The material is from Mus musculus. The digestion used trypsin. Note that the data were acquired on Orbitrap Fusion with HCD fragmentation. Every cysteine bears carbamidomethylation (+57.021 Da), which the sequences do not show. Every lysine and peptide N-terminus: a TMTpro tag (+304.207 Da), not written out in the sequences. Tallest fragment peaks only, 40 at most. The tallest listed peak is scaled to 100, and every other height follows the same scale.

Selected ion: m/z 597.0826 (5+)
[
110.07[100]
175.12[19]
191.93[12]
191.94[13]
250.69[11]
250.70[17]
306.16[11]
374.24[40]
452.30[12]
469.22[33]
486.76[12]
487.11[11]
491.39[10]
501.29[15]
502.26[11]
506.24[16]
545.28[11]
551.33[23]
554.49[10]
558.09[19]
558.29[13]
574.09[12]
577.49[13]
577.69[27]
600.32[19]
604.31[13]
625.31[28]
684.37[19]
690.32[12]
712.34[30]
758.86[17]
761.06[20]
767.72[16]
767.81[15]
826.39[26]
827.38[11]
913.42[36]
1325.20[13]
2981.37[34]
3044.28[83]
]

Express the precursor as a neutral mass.
By the relation M = (m/z − 1.00728) × 5, M is 2980.377 Da.

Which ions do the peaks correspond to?
175.12 y1 +R
306.16 y2 +M
469.22 y3 +Y
625.31 y5 +GV
712.34 y6 +S
826.39 y7 +N
913.42 y8 +S
690.32 y12(2+)
758.86 y13(2+) +H
506.24 y13(3+)
501.29 b3(2+) +S[Phospho]PK
452.30 b3-98(2+)
600.32 b5-98(2+)
684.37 b7-98(2+)
577.49 precursor-98(5+)
2981.37 precursor
110.07 imm. H
577.69 precursor-98(5+) 13C

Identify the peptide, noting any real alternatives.
S[Phospho]PKES[Phospho]PAHEVTHSNSGVYMR [99%]

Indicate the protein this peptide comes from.
Equilibrative nucleoside transporter 4 (Slc29a4, Q8R139), residues 300 to 319.

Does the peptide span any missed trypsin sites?
Yes; the enzyme missed 1, after K3.

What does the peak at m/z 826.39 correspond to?
The ion y7 accounts for m/z 826.39: the last 7 residues (NSGVYMR), charge 1+.

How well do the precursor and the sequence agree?
Calculated m/z 597.0833 implies an error of -1.2 ppm.